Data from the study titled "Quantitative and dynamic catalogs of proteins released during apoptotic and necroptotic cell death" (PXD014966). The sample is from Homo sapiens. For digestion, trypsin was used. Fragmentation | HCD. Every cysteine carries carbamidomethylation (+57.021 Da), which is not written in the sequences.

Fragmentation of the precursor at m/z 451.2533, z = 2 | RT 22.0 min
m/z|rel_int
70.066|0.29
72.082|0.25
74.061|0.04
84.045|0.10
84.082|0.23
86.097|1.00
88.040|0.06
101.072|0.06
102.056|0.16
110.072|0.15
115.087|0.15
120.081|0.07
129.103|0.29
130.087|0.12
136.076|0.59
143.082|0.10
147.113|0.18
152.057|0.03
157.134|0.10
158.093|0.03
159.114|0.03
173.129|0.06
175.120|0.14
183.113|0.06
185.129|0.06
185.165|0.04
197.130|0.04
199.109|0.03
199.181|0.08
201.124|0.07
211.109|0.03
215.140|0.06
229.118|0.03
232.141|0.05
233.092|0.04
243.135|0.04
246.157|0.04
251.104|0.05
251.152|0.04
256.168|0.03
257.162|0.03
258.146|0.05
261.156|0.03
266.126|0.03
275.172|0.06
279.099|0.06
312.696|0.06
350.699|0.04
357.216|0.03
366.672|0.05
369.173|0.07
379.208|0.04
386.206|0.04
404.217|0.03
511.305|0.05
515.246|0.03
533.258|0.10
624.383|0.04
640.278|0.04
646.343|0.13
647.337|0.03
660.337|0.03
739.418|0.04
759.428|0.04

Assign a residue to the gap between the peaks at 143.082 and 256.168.
A residue mass of 113.084, that of leucine or isoleucine (L/I), matches the observed gap of 113.086.

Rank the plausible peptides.
AAIIEEQK - 0.99

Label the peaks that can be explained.
  84.05 imm E-H2O
  84.08 imm K-NH3
  86.10 imm L/I
  101.07 imm Q
  102.06 imm E
  115.09 a2
  129.10 y1-H2O
  130.09 y1-NH3
  143.08 b2
  147.11 y1
  256.17 b3
  257.16 y2-H2O
  258.15 y2-NH3
  275.17 y2
  386.21 y3-H2O
  404.22 y3
  515.25 y4-H2O
  533.26 y4
  646.34 y5
  759.43 y6

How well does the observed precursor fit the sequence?
+0.4 ppm, based on a calculated m/z of 451.2531.